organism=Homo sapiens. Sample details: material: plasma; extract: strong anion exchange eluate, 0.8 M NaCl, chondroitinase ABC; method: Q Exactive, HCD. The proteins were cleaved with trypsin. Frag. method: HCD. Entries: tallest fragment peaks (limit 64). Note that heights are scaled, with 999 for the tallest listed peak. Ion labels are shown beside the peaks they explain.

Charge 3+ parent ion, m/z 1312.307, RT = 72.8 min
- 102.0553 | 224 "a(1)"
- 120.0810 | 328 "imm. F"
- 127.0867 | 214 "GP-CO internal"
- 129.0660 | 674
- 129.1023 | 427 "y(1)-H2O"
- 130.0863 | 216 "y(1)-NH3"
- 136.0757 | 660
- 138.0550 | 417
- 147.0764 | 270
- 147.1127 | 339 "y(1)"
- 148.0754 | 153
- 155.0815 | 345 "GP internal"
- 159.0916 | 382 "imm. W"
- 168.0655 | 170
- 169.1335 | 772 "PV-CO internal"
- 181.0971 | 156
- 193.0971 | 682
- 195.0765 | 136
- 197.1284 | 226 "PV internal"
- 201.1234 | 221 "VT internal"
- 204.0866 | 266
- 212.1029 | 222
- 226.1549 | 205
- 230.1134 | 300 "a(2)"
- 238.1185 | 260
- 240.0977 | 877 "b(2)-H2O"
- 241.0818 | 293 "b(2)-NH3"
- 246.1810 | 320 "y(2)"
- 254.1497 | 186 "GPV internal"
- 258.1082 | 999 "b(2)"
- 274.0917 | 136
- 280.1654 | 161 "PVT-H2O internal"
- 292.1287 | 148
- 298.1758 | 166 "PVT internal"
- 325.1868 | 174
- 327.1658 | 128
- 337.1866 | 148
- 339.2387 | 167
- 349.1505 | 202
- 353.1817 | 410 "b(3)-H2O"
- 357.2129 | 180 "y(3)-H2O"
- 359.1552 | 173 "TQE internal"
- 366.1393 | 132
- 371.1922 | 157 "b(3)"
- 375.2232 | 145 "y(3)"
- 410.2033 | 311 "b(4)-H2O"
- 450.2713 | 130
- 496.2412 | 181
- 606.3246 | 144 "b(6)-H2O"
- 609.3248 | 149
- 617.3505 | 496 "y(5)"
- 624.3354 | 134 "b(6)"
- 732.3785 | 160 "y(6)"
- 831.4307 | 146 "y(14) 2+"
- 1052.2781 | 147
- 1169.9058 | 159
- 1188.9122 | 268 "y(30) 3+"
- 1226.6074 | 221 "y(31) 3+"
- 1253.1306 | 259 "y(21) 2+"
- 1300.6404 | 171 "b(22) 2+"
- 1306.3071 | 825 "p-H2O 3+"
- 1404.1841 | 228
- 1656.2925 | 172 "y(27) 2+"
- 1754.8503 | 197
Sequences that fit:
  EQLGPVTQEFWDNLEKETEGLRQEMSKDLEEVK, 0.90
Modifications: none; Formula: C170H268N44O61S; Intensity explained: 63%; Bonds covered: 11 of 32; Neutral mass: 3933.899 Da